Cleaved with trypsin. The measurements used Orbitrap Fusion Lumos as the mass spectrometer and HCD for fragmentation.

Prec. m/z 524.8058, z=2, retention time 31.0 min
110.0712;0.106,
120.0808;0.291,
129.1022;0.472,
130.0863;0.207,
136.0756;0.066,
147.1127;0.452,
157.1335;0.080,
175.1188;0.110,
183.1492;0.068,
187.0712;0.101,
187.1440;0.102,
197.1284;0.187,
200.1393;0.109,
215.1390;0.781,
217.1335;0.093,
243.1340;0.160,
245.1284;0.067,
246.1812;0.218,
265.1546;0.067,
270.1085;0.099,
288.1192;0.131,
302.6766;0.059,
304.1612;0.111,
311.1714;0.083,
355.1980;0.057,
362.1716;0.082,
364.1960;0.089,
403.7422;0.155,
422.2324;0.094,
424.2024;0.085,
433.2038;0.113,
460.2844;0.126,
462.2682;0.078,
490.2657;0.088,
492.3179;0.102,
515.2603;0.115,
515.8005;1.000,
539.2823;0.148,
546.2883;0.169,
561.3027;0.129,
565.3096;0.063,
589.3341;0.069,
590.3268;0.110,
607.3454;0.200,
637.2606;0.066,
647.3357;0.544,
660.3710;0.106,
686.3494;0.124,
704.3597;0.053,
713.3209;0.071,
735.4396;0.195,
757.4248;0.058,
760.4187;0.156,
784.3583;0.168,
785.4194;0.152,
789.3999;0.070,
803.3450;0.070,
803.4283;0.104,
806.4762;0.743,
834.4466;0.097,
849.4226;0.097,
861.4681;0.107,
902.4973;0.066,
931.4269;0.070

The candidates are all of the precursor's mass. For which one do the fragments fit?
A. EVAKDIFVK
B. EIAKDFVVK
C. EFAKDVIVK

Choose B, EIAKDFVVK. Count of matched b and y ions: 5 for A, 12 for B and 5 for C.

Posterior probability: 0.99
Peak annotations:
147.11 → y1 +K
246.18 → y2 +V
492.32 → y4 +FV
607.35 → y5 +D
735.44 → y6 +K
806.48 → y7 +A
403.74 → y7^2
460.28 → y8^2 +I
243.13 → b2 +EI
704.36 → b6
803.43 → b7 +V
902.50 → b8 +V
129.10 → y1-H2O
130.09 → y1-NH3
589.33 → y5-H2O
539.28 → b5-H2O
686.35 → b6-H2O
785.42 → b7-H2O
215.14 → a2
515.80 → prec-H2O^2
200.14 → internal AK
362.17 → internal DFV
490.27 → internal KDFV
120.08 → imm(F)